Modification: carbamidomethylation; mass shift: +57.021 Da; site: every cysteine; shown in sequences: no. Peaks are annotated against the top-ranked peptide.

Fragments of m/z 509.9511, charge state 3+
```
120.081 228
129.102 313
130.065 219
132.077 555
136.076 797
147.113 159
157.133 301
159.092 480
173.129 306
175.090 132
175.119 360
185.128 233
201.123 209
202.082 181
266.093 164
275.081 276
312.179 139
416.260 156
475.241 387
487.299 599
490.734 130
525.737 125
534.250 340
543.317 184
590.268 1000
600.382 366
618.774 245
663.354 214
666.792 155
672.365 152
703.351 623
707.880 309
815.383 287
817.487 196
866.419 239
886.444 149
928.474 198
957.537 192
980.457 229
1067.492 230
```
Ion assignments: 487.299 y4, 600.382 y5, 175.119 y1, 707.880 y12^2, 157.133 a2, 815.383 b7, 185.128 b2, 663.354 y11-H2O^2, 957.537 y8, 543.317 y9^2, 416.260 y3, 672.365 y11^2
Plausible peptides:
* LAEEKDELLAQIR: firm
Modifications: none
Monoisotopic mass: 1526.8304 Da
Mass error: +0.7 ppm
Intensity explained: 29%
Cleavages seen: 9 of 12
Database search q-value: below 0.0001
Neutral mass: 1526.831 Da
Likely interfering peptide: NCWSNYLDYHR/3 at m/z 509.89, with 275.081 b2, 312.179 y2, 475.241 y3, 590.268 y4, 703.351 y5, 866.419 y6, 980.457 y7, 1067.492 y8

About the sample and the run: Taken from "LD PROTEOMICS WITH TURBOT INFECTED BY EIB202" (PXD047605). Organism of origin: Scophthalmus maximus. Proteins were proteolysed with trypsin. For these measurements the instrument was Q Exactive HF and fragmentation was done by HCD.